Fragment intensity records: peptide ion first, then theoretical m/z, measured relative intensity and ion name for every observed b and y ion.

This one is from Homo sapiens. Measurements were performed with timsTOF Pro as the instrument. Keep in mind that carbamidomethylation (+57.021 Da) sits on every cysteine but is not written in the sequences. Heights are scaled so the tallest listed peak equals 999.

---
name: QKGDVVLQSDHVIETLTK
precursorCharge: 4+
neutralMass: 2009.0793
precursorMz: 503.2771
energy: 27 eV
moz: [704.419, 692.378, 627.346, 591.335, 528.290, 528.278, 462.292, 429.209, 314.177]
intensity: [999, 819, 590, 655, 876, 663, 729, 581, 786]
annotation: ["y6", "y12^2+", "b6", "y5", "y9^2+", "b5", "y4", "b4", "b6^2+"]

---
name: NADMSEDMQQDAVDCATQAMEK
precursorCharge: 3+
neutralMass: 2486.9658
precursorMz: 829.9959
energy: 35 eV
moz: [1435.546, 1338.566, 1336.478, 1265.441, 1223.539, 1152.502, 1150.414, 1053.434, 1028.917, 1022.355, 985.400, 938.407, 894.297, 797.845, 778.376, 763.256, 733.816, 707.339, 648.229, 606.292, 527.221, 519.187, 478.233, 432.155, 407.196, 301.114, 276.155]
intensity: [172, 305, 412, 195, 301, 259, 107, 568, 210, 301, 862, 297, 431, 351, 507, 389, 206, 999, 351, 431, 263, 236, 427, 473, 393, 328, 461]
annotation: ["b13", "y12", "b12", "b11", "y11", "y10", "b10", "y9", "y18^2+", "b9", "y17^2+", "y8", "b8", "y14^2+", "y7", "b7", "y13^2+", "y6", "b6", "y5", "y9^2+", "b5", "y4", "b4", "y3", "b3", "y2"]

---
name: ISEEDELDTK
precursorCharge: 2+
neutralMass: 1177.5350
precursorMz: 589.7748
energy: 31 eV
moz: [1065.458, 978.426, 849.384, 720.341, 703.278, 605.314, 476.271]
intensity: [615, 970, 999, 405, 558, 348, 934]
annotation: ["y9", "y8", "y7", "y6", "b6", "y5", "y4"]

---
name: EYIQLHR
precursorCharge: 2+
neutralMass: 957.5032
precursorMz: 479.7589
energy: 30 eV
moz: [829.468, 666.405, 553.320, 425.262, 312.178, 293.113]
intensity: [380, 619, 999, 384, 297, 227]
annotation: ["y6", "y5", "y4", "y3", "y2", "b2"]

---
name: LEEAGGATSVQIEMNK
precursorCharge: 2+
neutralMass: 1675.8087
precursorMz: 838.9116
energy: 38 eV
moz: [1434.689, 1305.647, 1234.610, 1177.588, 1156.584, 1120.567, 1049.530, 948.482, 915.442, 861.450, 816.373, 762.381, 729.341, 634.323, 628.294, 521.239, 500.235, 443.214, 392.196, 372.177, 261.156, 243.134]
intensity: [373, 446, 133, 533, 87, 519, 286, 606, 366, 553, 346, 999, 366, 706, 826, 440, 599, 599, 932, 340, 420, 486]
annotation: ["y14", "y13", "y12", "y11", "b12", "y10", "y9", "y8", "b10", "y7", "b9", "y6", "b8", "y5", "b7", "y4", "b5", "b4", "y3", "b3", "y2", "b2"]

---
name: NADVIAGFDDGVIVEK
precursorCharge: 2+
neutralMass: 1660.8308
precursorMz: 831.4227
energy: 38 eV
moz: [1361.731, 1262.663, 1149.579, 1078.542, 874.452, 788.394, 759.425, 641.325, 587.376, 584.304, 513.267, 400.183, 301.114, 276.155]
intensity: [611, 206, 289, 595, 627, 595, 545, 512, 751, 883, 999, 859, 966, 694]
annotation: ["y13", "y12", "y11", "y10", "y8", "b8", "y7", "b7", "y5", "b6", "b5", "b4", "b3", "y2"]

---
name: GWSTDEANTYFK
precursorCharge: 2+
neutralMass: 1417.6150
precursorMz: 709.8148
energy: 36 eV
moz: [1175.521, 1088.490, 987.442, 872.415, 747.294, 743.372, 676.257, 672.335, 558.292, 547.215, 457.245]
intensity: [697, 843, 972, 651, 999, 339, 385, 733, 724, 834, 889]
annotation: ["y10", "y9", "y8", "y7", "b7", "y6", "b6", "y5", "y4", "b5", "y3"]

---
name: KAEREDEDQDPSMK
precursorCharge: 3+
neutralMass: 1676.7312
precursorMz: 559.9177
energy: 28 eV
moz: [1216.508, 973.422, 858.395, 820.351, 775.325, 739.807, 705.324, 700.800, 608.757, 577.265, 551.244, 532.714, 487.215, 462.238]
intensity: [420, 496, 236, 206, 854, 564, 84, 785, 953, 999, 862, 656, 892, 427]
annotation: ["b10", "b8", "b7", "y7", "y13^2+", "y12^2+", "y6", "b12^2+", "b10^2+", "y5", "b9^2+", "y9^2+", "b8^2+", "y4"]